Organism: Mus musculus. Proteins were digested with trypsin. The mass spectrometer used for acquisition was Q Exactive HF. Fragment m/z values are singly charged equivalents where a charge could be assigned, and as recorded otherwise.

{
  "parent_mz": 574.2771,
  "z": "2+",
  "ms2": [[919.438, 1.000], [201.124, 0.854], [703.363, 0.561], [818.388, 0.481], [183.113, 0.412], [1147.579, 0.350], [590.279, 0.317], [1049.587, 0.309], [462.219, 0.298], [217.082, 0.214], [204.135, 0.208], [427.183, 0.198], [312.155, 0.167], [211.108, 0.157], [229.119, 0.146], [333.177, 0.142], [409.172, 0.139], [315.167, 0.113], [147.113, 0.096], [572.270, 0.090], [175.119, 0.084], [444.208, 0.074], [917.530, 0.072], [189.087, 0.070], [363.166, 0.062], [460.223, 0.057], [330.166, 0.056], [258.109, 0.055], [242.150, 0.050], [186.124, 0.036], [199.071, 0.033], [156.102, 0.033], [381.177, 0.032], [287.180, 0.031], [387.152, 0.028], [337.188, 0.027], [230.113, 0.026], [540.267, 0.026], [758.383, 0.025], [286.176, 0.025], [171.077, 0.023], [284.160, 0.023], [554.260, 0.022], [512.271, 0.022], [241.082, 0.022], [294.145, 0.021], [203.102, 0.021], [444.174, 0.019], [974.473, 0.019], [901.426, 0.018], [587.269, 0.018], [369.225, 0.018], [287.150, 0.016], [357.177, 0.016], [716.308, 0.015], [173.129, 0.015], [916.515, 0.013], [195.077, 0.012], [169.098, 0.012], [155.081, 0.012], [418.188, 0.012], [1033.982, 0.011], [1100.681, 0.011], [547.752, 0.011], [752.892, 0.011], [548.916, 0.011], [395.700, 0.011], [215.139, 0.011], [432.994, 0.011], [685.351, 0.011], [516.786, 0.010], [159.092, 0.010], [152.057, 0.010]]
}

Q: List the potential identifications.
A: EVTDLQEEGK
ID confidence: 0.99

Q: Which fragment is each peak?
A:
147.113	y1
186.124	y2-H2O
189.087	int. TD-CO
199.071	int. TD-H2O
201.124	a2
204.135	y2
211.108	b2-H2O
217.082	int. TD
229.119	b2
230.113	int. QE-CO
242.150	int. LQ
258.109	int. QE
312.155	b3-H2O
315.167	y3-H2O
330.166	b3
333.177	y3
357.177	int. DLQ
387.152	int. QEE
427.183	b4-H2O
444.174	int. QEEG
444.208	y4-H2O
460.223	y8(2+)
462.219	y4
540.267	b5-H2O
572.270	y5-H2O
590.279	y5
685.351	y6-H2O
703.363	y6
818.388	y7
901.426	y8-H2O
919.438	y8